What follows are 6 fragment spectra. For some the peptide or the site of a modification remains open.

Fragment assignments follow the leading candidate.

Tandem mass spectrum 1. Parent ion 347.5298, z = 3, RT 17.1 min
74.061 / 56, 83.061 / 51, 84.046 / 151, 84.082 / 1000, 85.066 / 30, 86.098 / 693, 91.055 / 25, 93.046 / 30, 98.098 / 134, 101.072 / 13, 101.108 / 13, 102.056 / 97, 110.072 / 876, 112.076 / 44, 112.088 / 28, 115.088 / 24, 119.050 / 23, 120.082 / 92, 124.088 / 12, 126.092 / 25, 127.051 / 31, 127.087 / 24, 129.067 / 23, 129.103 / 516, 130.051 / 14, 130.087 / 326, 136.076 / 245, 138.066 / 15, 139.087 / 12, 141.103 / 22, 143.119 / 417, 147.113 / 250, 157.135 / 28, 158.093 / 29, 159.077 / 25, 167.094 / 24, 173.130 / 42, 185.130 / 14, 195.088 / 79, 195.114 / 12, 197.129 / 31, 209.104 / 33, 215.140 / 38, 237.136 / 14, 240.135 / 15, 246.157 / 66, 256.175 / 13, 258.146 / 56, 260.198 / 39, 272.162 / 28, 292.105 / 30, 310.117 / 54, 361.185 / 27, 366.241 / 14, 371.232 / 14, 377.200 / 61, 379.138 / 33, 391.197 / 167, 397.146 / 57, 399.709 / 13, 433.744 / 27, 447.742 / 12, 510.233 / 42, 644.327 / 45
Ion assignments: 74.061 y1++; 84.046 imm. E-H2O; 84.082 imm. K-NH3; 86.098 imm. L/I; 101.108 imm. K; 102.056 imm. E; 110.072 imm. H; 129.103 y1-H2O+; 130.087 y1-NH3+; 147.113 y1+; 167.094 a2+; 195.088 b2+; 260.198 y2+; 272.162 K[+14.0157]E internal; 292.105 b3-H2O+; 310.117 b3+; 366.241 y6++; 371.232 y3-H2O+; 379.138 b4-H2O+; 391.197 b7++; 397.146 b4+; 447.742 b8++; 510.233 b5+
Peptide matches:
* HGDSLK[+14.0157]EIK	fairly confident, 90%

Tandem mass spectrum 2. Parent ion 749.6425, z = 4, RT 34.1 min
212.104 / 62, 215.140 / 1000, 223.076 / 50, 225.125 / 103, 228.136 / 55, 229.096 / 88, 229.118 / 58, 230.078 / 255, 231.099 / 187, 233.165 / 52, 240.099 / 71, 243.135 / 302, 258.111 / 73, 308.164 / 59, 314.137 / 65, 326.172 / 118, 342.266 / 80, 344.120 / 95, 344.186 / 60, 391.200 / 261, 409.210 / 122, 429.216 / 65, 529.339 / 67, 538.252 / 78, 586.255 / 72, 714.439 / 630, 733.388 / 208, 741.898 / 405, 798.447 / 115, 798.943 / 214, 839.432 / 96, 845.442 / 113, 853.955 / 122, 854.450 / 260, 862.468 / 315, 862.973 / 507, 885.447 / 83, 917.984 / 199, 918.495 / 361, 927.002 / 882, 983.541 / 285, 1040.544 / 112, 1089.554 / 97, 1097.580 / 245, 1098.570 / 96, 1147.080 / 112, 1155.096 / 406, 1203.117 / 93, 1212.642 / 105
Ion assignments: 215.140 a2+; 225.125 b2-H2O+; 228.136 NI internal; 229.096 NN internal; 229.118 ID internal; 230.078 DN internal; 231.099 TE internal; 240.099 EQ-H2O internal; 243.135 b2+; 258.111 EQ internal; 326.172 b3-H2O+; 344.120 DNN internal; 344.186 b3+; 733.388 y12-NH3++; 741.898 y12++; 798.447 y13++; 798.943 y13++ iso1; 853.955 y14-NH3++; 862.468 y14++; 862.973 y14++ iso1; 917.984 y15-H2O++; 918.495 y15-NH3++; 927.002 y15++; 983.541 y16++; 1040.544 y17++; 1097.580 y18++; 1155.096 y19++; 1203.117 y20-NH3++
Peptide matches:
* ELTTEIDNNIEQISSYK[+14.0157]SEITELRR	doubtful, 25%
* ELTTEIDNNIEQISSYKSEITELR[+14.0157]R	doubtful, 5%

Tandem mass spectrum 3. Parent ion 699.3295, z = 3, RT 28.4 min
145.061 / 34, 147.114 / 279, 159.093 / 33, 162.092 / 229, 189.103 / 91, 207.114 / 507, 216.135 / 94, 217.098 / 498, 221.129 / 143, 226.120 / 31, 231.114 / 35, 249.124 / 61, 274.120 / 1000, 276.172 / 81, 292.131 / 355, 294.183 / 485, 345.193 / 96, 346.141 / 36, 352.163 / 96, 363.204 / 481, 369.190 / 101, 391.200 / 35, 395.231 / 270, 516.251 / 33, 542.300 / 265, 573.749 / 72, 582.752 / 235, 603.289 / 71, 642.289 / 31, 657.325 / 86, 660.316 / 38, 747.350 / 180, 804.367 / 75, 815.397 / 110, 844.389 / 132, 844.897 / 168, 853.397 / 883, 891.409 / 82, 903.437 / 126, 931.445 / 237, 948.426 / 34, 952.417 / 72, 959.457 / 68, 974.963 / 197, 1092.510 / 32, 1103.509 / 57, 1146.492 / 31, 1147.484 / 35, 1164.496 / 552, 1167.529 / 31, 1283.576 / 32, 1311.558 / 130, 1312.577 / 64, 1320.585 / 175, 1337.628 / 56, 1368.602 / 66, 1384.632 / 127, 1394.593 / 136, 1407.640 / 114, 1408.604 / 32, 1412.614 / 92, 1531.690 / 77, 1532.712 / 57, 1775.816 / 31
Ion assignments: nothing assigned
Peptide matches: no confident match

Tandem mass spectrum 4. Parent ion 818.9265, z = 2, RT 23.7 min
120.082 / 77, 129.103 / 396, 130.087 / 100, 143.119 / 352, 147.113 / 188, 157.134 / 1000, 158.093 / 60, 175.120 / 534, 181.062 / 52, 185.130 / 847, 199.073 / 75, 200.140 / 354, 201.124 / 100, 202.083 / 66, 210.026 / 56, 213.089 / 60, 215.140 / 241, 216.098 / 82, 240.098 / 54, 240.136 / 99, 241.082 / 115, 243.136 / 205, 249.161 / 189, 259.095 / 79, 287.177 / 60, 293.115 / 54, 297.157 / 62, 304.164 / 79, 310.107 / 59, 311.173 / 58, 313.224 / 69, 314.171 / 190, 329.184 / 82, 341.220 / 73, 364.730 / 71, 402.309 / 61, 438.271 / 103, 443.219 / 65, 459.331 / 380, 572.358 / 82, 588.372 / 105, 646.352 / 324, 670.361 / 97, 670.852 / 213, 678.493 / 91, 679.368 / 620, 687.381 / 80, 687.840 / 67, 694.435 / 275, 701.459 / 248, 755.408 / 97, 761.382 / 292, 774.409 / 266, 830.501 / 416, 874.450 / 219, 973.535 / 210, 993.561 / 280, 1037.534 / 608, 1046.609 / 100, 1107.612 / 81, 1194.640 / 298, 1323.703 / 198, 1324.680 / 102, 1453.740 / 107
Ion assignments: 129.103 y1-H2O+; 130.087 y1-NH3+; 147.113 y1+; 157.134 a2+; 185.130 b2+; 311.173 EGK[+14.0157]-H2O internal; 313.224 GK[+14.0157]I internal; 314.171 b3+; 329.184 EGK[+14.0157] internal; 402.309 y3+; 443.219 b4+; 459.331 y4+; 588.372 y5+; 701.459 y6+; 774.409 y13-H2O++; 830.501 y7+; 993.561 y8+; 1107.612 y9+; 1194.640 y10+
Peptide matches:
* ALEESNYELEGK[+14.0157]IK	fairly confident, 85%

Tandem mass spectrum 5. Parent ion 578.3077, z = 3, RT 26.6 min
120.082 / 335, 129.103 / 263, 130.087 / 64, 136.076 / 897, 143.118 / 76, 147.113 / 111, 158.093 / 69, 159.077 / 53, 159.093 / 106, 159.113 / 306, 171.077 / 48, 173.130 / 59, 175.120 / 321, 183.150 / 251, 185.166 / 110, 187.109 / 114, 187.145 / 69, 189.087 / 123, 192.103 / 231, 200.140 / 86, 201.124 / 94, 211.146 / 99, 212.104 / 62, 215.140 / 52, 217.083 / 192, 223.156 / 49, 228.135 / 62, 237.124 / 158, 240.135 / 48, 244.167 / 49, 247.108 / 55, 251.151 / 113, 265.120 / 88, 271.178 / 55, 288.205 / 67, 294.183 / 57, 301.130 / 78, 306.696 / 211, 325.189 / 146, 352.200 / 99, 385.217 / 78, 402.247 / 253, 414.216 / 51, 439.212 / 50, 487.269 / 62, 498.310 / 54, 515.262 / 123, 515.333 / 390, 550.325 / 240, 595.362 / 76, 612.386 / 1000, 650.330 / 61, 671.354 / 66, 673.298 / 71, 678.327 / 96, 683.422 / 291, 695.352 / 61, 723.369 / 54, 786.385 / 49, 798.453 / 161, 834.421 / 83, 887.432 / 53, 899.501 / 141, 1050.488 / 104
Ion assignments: 136.076 imm. Y; 158.093 y1-NH3+; 175.120 y1+; 183.150 PL-CO internal; 187.145 TL-CO internal; 189.087 TD-CO internal; 200.140 LN-CO internal; 211.146 PL internal; 215.140 TL internal; 217.083 TD internal; 223.156 LH-CO internal; 228.135 LN internal; 237.124 a2+; 247.108 b2-H2O+; 251.151 LH internal; 265.120 b2+; 271.178 y2-NH3+; 288.205 y2+; 301.130 HY internal; 306.696 y5++; 325.189 PLN internal; 352.200 TLH internal; 385.217 y3-NH3+; 402.247 y3+; 414.216 LHY internal; 487.269 a4+; 498.310 y4-NH3+; 515.262 b4+; 515.333 y4+; 595.362 y5-NH3+; 612.386 y5+; 650.330 a5+; 678.327 b5+; 683.422 y6+; 723.369 b12++; 798.453 y7+; 834.421 b6+; 899.501 y8+; 1050.488 b8+
Peptide matches:
* YTLHYK[+27.9949]TDAPLNIR	fairly confident, 90%

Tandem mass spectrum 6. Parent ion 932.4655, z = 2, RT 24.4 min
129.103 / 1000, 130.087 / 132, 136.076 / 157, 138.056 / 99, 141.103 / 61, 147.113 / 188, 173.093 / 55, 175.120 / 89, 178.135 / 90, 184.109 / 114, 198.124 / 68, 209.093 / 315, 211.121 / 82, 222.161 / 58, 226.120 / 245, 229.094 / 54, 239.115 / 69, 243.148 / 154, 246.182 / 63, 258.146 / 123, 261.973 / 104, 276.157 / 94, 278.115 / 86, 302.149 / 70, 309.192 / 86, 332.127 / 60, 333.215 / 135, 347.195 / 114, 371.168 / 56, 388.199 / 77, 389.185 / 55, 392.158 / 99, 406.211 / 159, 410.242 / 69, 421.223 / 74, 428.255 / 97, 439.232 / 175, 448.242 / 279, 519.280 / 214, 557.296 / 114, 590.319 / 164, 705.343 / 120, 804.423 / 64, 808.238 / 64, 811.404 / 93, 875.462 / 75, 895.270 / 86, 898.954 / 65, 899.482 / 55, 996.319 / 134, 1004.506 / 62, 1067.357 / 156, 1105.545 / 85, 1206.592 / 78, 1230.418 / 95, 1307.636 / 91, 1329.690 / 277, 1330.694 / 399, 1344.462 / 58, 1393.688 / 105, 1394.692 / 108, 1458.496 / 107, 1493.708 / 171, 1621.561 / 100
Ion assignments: 129.103 y1-H2O+; 130.087 y1-NH3+; 147.113 y1+; 258.146 y2-H2O+; 276.157 y2+; 347.195 y3+; 410.242 b4-H2O+; 428.255 b4+; 448.242 y4+; 519.280 y5+; 557.296 b5+; 590.319 y6+; 705.343 y7+; 804.423 y8+; 811.404 y16++; 875.462 y9+; 1004.506 y10+; 1105.545 y11+; 1206.592 y12+; 1307.636 y13+; 1493.708 y15+
Peptide matches:
* [+27.9949]-TLKGETTTEAVDAATAEK	fairly confident, 85%

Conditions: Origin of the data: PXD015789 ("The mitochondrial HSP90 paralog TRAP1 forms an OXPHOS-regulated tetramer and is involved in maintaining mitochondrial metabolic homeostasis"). This sample is of Homo sapiens origin. Experimental condition: strain: HEK293T; material: mitochondrial lysate pull-down; treatment: bait: TRAP1 wild type. Enzyme: trypsin. Fragment spectra were generated by HCD and measured on Q Exactive.